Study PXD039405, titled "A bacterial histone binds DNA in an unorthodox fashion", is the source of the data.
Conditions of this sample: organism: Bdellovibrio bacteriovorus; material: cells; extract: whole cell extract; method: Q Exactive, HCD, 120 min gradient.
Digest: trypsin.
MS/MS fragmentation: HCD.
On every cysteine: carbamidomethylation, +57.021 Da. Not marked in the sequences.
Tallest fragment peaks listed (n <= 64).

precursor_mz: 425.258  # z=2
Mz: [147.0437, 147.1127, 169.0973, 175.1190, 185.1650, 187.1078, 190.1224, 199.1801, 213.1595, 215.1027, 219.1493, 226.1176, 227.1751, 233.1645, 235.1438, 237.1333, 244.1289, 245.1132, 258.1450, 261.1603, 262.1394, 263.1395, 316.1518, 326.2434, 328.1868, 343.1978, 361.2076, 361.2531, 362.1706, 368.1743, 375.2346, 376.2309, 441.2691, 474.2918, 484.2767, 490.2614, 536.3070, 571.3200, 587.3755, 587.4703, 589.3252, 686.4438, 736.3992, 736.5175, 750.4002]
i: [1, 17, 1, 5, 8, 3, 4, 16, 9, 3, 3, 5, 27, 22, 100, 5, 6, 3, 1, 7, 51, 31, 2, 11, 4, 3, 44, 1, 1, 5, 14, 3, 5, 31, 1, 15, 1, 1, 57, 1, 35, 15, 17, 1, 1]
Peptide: YVILVDK 99%
PTMs: none | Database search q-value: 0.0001 | Protein match: Uncharacterized conserved (Bd1075, Q6MNZ7) | Position in protein: 50-56
Fragment assignments:
| m/z | ion |
|---|---|
| 147.1127 | y(1) |
| 262.1394 | y(2) |
| 361.2076 | y(3) |
| 474.2918 | y(4) |
| 587.3755 | y(5) |
| 686.4438 | y(6) |
| 263.1395 | b(2) |
| 244.1289 | y(2)-H2O |
| 245.1132 | y(2)-NH3 |
| 343.1978 | y(3)-H2O |
| 235.1438 | a(2) |
| 185.1650 | int VI-CO |
| 187.1078 | int VD-CO |
| 199.1801 | int IL-CO |
| 213.1595 | int VI |
| 215.1027 | int VD |
| 227.1751 | int IL |
| 326.2434 | int VIL |
| 328.1868 | int LVD |
| 441.2691 | int ILVD |